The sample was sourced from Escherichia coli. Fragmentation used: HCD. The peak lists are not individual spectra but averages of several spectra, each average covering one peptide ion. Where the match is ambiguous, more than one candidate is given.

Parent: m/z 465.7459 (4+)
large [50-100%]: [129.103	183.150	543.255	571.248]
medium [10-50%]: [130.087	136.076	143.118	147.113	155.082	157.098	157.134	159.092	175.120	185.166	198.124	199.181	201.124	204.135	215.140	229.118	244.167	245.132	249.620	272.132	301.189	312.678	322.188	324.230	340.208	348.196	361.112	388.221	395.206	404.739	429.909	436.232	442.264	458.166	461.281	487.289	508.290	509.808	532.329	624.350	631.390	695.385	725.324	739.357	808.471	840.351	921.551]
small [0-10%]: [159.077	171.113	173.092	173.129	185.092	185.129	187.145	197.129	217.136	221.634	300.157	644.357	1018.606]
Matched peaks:
147.113: y1
204.135: y2
301.189: y3
388.221: y4
487.289: y5
624.350: y6
312.678: y6++
695.385: y7
348.196: y7++
808.471: y8
404.739: y8++
921.551: y9
461.281: y9++
1018.606: y10
509.808: y10++
340.208: y10+++
644.357: y13++
429.909: y13+++
129.103: y1-H2O
130.087: y1-NH3
322.188: internal-IAH
324.230: internal-PII
395.206: internal-AHVS
532.329: internal-PIIAH
631.390: internal-PIIAHV
Sequence: CCRPIPGDPIIAHVSPGK [0.99]
PTMs: none; Elemental formula: C81H134N24O22S2; Calculated mass: 1858.9546 Da; Protein match: Bifunctional (p)ppGpp synthase/hydrolase SpoT (spoT, P0AG24); Species: Escherichia coli